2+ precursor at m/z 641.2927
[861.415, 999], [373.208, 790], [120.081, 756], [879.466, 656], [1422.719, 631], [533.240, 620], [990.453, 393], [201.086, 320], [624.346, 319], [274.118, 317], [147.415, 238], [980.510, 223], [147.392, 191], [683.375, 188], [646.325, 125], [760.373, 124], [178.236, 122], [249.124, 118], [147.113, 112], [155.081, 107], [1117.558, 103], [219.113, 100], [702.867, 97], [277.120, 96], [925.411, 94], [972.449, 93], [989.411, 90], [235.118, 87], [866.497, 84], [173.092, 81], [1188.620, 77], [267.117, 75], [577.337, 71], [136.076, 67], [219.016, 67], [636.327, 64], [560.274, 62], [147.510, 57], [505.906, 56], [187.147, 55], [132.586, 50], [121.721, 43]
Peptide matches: {"GSFETNIC(+57.02)PEK": "99%"}
Modified residues: carbamidomethylation on C8; Formula: C54H84N14O20S; Theoretical neutral mass: 1280.5707 Da; Matched intensity: 51%; Bonds covered: 7 of 10; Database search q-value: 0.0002; Stretches of unproven order: G1-F3, P9-E10
Interpreted peaks:
[861.415, 999] "y7", [373.208, 790] "y3", [120.081, 756] "F immonium", [879.466, 656] "none", [1422.719, 631] "none", [533.240, 620] "y4", [990.453, 393] "y8", [201.086, 320] "none", [624.346, 319] "none", [274.118, 317] "b3-H2O", [147.415, 238] "none", [980.510, 223] "none", [147.392, 191] "none", [683.375, 188] "none", [646.325, 125] "y5", [760.373, 124] "y6", [178.236, 122] "none", [249.124, 118] "FE-CO internal", [147.113, 112] "y1", [155.081, 107] "none", [1117.558, 103] "none", [219.113, 100] "none", [702.867, 97] "none", [277.120, 96] "FE internal", [925.411, 94] "none", [972.449, 93] "y8-H2O", [989.411, 90] "b9-NH3", [235.118, 87] "none", [866.497, 84] "none", [173.092, 81] "none", [1188.620, 77] "none", [267.117, 75] "none", [577.337, 71] "none", [136.076, 67] "none", [219.016, 67] "none", [636.327, 64] "none", [560.274, 62] "none", [147.510, 57] "none", [505.906, 56] "none", [187.147, 55] "none", [132.586, 50] "none", [121.721, 43] "none"

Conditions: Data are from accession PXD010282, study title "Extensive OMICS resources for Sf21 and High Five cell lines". The study's record names Spodoptera frugiperda and Trichoplusia ni. Sample conditions: strain: High Five; material: cells; extract: tryptic peptides, high pH reversed-phase prefractionated; method: MaxQuant Andromeda peak list, HCD FTMS. Protein digestion was performed with trypsin. Fragment m/z values are singly charged equivalents where a charge could be assigned, and as recorded otherwise.